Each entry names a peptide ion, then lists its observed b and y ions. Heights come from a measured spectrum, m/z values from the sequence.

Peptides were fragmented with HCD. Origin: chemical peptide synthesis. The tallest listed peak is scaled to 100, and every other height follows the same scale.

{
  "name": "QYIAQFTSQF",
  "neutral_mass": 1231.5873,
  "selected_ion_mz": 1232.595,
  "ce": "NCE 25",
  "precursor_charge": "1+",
  "peaks": [[292.129,31,"b2"],[294.145,12,"y2"],[381.177,15,"y3"],[405.213,48,"b3"],[476.250,57,"b4"],[482.225,22,"y4"],[604.309,73,"b5"],[629.293,51,"y5"],[751.377,100,"b6"],[757.352,65,"y6"],[828.389,65,"y7"],[852.425,65,"b7"],[939.457,38,"b8"],[941.473,24,"y8"],[1067.516,62,"b9"]]
}

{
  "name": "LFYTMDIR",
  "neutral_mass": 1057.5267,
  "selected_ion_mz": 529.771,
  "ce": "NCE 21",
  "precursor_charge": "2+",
  "peaks": [[175.119,2,"y1"],[261.160,47,"b2"],[288.203,14,"y2"],[399.694,10,"y6++"],[403.230,3,"y3"],[424.223,7,"b3"],[473.229,4,"y7++"],[534.270,7,"y4"],[635.318,26,"y5"],[798.381,100,"y6"],[945.450,12,"y7"]]
}

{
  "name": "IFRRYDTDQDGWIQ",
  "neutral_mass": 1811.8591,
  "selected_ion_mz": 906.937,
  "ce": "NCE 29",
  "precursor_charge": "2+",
  "peaks": [[147.076,5,"y1"],[260.160,6,"y2"],[261.160,1,"b2"],[503.261,1,"y4"],[534.267,28,"b8++"],[573.362,2,"b4"],[598.296,3,"b9++"],[618.288,1,"y5"],[655.810,100,"b10++"],[684.321,6,"b11++"],[746.347,10,"y6"],[776.861,2,"y12++"],[777.360,14,"b12++"],[833.902,15,"b13++"],[850.395,1,"y13++"],[851.452,16,"b6"],[962.421,3,"y8"],[1067.527,21,"b8"],[1310.612,2,"b10"],[1396.613,1,"y11"]]
}

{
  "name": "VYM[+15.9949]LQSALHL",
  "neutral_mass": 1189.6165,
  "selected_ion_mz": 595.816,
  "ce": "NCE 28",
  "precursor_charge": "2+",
  "peaks": [[132.102,1,"y1"],[263.139,67,"b2"],[269.161,57,"y2"],[334.690,1,"y6++"],[382.245,16,"y3"],[391.232,1,"y7++"],[410.174,94,"b3"],[453.282,19,"y4"],[464.750,52,"y8++"],[523.258,13,"b4"],[530.268,8,"b9++"],[540.314,69,"y5"],[546.281,78,"y9++"],[668.373,51,"y6"],[738.349,2,"b6"],[781.457,100,"y7"],[809.386,1,"b7"],[922.470,2,"b8"],[928.492,86,"y8"],[1059.529,1,"b9"],[1091.555,10,"y9"]]
}

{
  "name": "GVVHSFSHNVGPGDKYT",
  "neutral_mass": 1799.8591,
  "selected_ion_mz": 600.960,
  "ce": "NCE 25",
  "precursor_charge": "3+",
  "peaks": [[120.066,7,"y1"],[157.097,8,"b2"],[256.166,5,"b3"],[283.129,22,"y2"],[340.666,6,"y6++"],[369.177,1,"y7++"],[393.224,13,"b4"],[411.224,5,"y3"],[418.711,1,"y8++"],[426.212,21,"b8++"],[475.733,2,"y9++"],[480.257,4,"b5"],[483.233,100,"b9++"],[526.251,2,"y4"],[532.767,62,"b10++"],[544.262,3,"y10++"],[561.278,87,"b11++"],[583.272,4,"y5"],[587.778,2,"y11++"],[609.804,1,"b12++"],[627.325,2,"b6"],[638.315,5,"b13++"],[661.312,4,"y12++"],[680.325,23,"y6"],[695.829,29,"b14++"],[704.828,22,"y13++"],[714.357,7,"b7"],[737.346,53,"y7"],[759.876,28,"b15++"],[773.358,23,"y14++"],[822.892,9,"y15++"],[836.415,13,"y8"],[841.408,5,"b16++"],[851.416,5,"b8"],[950.458,7,"y9"],[965.459,3,"b9"],[1064.527,4,"b10"],[1087.517,1,"y10"],[1121.549,4,"b11"],[1275.623,1,"b13"]]
}

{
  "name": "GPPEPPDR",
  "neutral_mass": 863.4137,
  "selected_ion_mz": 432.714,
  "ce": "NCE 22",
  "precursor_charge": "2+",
  "peaks": [[155.081,40,"b2"],[175.119,2,"y1"],[242.629,1,"y4++"],[252.134,5,"b3"],[290.146,1,"y2"],[355.677,12,"y6++"],[381.177,13,"b4"],[387.199,1,"y3"],[404.203,6,"y7++"],[478.230,1,"b5"],[484.251,35,"y4"],[613.294,7,"y5"],[690.309,1,"b7"],[710.347,100,"y6"]]
}

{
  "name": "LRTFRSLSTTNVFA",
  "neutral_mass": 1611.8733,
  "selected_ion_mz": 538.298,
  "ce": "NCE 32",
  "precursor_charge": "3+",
  "peaks": [[237.123,18,"y2"],[437.767,1,"b7++"],[481.283,1,"b8++"],[531.806,3,"b9++"],[582.330,7,"b10++"],[621.828,1,"y11++"],[639.352,100,"b11++"],[688.886,52,"b12++"],[762.420,6,"b13++"],[1277.696,1,"b11"]]
}

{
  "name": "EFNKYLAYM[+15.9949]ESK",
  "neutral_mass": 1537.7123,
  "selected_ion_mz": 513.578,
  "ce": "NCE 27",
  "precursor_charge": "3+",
  "peaks": [[147.113,5,"y1"],[234.145,14,"y2"],[277.118,2,"b2"],[337.147,24,"y5++"],[363.187,10,"y3"],[372.665,13,"y6++"],[429.207,2,"y7++"],[510.223,41,"y4"],[519.256,2,"b4"],[574.786,5,"y9++"],[631.808,13,"y10++"],[673.286,86,"y5"],[682.320,9,"b5"],[705.342,6,"y11++"],[744.323,100,"y6"],[795.404,5,"b6"],[857.407,14,"y7"],[1020.471,6,"y8"]]
}

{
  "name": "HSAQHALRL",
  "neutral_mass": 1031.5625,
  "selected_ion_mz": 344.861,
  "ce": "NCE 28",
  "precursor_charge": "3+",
  "peaks": [[132.102,1,"y1"],[225.098,21,"b2"],[236.666,1,"y4++"],[281.130,21,"b5++"],[288.203,17,"y2"],[296.135,12,"b3"],[305.195,27,"y5++"],[316.649,6,"b6++"],[369.224,3,"y6++"],[401.287,40,"y3"],[404.743,5,"y7++"],[424.194,46,"b4"],[448.259,17,"y8++"],[451.241,1,"b8++"],[472.324,100,"y4"],[561.253,2,"b5"],[609.383,31,"y5"],[737.442,5,"y6"]]
}

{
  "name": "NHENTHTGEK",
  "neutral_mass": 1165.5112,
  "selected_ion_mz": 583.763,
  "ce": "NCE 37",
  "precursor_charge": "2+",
  "peaks": [[147.113,93,"y1"],[252.109,100,"b2"],[276.155,10,"y2"],[333.177,35,"y3"],[381.152,29,"b3"],[434.225,52,"y4"],[495.195,7,"b4"],[526.741,35,"y9++"],[733.301,7,"b6"],[786.374,24,"y7"],[915.417,59,"y8"]]
}

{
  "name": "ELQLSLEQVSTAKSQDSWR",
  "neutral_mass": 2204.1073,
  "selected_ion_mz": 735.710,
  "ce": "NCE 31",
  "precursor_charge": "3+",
  "peaks": [[175.119,8,"y1"],[243.134,11,"b2"],[361.198,2,"y2"],[371.193,24,"b3"],[448.230,17,"y3"],[453.725,3,"y7++"],[484.277,3,"b4"],[489.244,2,"y8++"],[539.767,4,"y9++"],[563.257,6,"y4"],[571.309,4,"b5"],[583.283,17,"y10++"],[632.818,14,"y11++"],[691.316,5,"y5"],[696.847,21,"y12++"],[761.368,42,"y13++"],[778.348,26,"y6"],[817.910,37,"y14++"],[861.426,100,"y15++"],[906.443,16,"y7"],[917.968,55,"y16++"],[977.480,14,"y8"],[981.998,19,"y17++"],[1078.528,12,"y9"],[1165.560,35,"y10"],[1264.628,12,"y11"],[1392.687,4,"y12"],[1521.729,3,"y13"],[1721.845,1,"y15"]]
}